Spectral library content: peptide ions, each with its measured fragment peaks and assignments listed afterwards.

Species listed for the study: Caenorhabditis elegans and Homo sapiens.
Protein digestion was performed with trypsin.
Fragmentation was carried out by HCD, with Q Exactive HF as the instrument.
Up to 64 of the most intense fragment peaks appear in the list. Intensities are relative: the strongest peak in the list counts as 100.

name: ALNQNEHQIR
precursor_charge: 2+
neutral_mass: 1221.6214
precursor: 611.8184
ms2:
  157.134: 100  # a(2)
  175.119: 69  # y(1)
  579.787: 66
  86.097: 63  # imm. L/I
  796.409: 54  # y(6)
  129.102: 52
  553.322: 52  # y(4)
  1038.512: 45  # y(8)
  147.113: 45
  185.128: 43  # b(2)
  519.757: 38  # y(8)++
  416.261: 33  # y(3)
  110.072: 31  # imm. H
  682.365: 31  # y(5)
  924.466: 26  # y(7)
  169.097: 26
  288.203: 25  # y(2)
  502.238: 25
  132.077: 25
  581.784: 23
  467.730: 23
  454.224: 23  # y(7)-NH3++
  511.244: 23  # y(8)-NH3++
  101.071: 23  # imm. Q
  243.109: 22  # int(NQ)
  502.732: 22
  130.087: 18
  87.056: 18  # imm. N
  244.165: 16
  258.145: 16
  593.343: 16
  159.077: 15
  102.056: 15  # imm. E
  453.732: 15  # y(7)-H2O++
  226.083: 15
  299.173: 14  # b(3)
  849.402: 14
  907.445: 14  # y(7)-NH3
  1021.489: 14  # y(8)-NH3
  130.065: 13
  234.145: 13
  571.274: 13
  394.216: 12
  128.071: 12
  240.135: 11
  445.218: 11
  493.727: 11
  136.076: 11
  848.404: 11
  228.135: 10  # int(LN)
  210.050: 10
  143.082: 10
  603.305: 10  # parent-NH3++
  426.268: 10
  112.087: 10  # imm. R-NH3
  465.252: 9
  525.240: 9
  129.066: 9
  99.092: 9
  709.328: 9
  450.249: 9
  201.087: 9
  573.273: 8
  173.092: 8
Est. probability: 99%

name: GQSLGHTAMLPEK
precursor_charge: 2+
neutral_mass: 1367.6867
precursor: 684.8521
ms2:
  373.208: 100  # y(3)
  147.113: 65  # y(1)
  186.087: 40  # b(2)
  129.102: 38  # y(1)-H2O
  136.076: 32
  227.102: 31  # int(PE)
  130.086: 27  # y(1)-NH3
  201.123: 25  # int(SL)
  273.119: 25  # b(3)
  110.072: 23  # imm. H
  996.495: 22  # b(10)
  883.408: 21  # b(9)
  199.108: 20  # int(PE-CO)
  255.108: 19  # b(3)-H2O
  169.061: 18  # b(2)-NH3
  175.120: 18
  136.062: 18
  112.051: 16
  611.299: 15
  983.497: 15  # y(9)
  258.146: 15  # y(2)-H2O
  313.188: 14
  276.155: 13  # y(2)
  789.417: 13  # y(7)
  101.071: 13  # imm. Q
  441.204: 11
  592.313: 11  # y(11)++
  752.372: 10  # b(8)
  216.098: 10  # int(QS)
  486.296: 10  # y(4)
  265.119: 10
  355.198: 10  # y(3)-H2O
  620.392: 10
  310.176: 10
  811.420: 9
  688.377: 9  # y(6)
  120.081: 9
  261.125: 9
  129.066: 9
  1183.621: 9  # y(11)
  463.743: 9  # y(8)++
  171.113: 8  # int(LG)
  102.055: 8  # imm. E
  426.273: 8
  926.479: 8  # y(8)
  159.077: 8
  498.216: 8
  173.128: 8  # int(SL-CO)
  681.334: 7  # b(7)
  229.118: 7
  698.334: 7
  141.066: 7
  580.288: 7  # b(6)
  865.411: 7  # b(9)-H2O
  312.051: 7
  242.150: 7
  226.120: 7
  246.182: 7
  256.093: 7  # b(3)-NH3
  492.255: 6  # y(9)++
  240.134: 6
  554.277: 6
  978.490: 6  # b(10)-H2O
  724.378: 6  # a(8)
Est. probability: 99%